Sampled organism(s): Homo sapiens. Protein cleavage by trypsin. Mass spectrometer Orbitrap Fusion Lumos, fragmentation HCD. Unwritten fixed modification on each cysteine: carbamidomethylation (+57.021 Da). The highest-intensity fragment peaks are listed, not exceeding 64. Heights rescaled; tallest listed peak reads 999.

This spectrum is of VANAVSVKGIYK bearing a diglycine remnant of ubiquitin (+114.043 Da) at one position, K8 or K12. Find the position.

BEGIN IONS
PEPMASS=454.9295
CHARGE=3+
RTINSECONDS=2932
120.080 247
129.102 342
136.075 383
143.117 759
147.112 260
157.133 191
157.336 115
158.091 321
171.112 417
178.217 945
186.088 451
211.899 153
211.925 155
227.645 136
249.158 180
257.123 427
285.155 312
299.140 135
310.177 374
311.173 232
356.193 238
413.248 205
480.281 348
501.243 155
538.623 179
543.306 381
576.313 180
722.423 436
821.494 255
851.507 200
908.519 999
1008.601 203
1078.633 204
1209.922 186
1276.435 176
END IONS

The site of modification is K8; the peptide is VANAVSVK(gg)GIYK. Evidence: y1 at 147.112, y2 at 310.177 and y4 at 480.281. Fits K8. Does not fit K12.

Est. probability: 99%
Assigned peaks:
908.519  y7
143.117  a2
186.088  AN internal
722.423  y5
257.123  ANA internal
171.112  b2
136.075  Imm-Y
310.177  y2
480.281  y4
129.102  y1-H2O
158.091  AN-CO internal
285.155  b3
147.112  y1
821.494  y6
356.193  b4
413.248  K(gg)GI internal
1078.633  y9
576.313  K(gg)GIY internal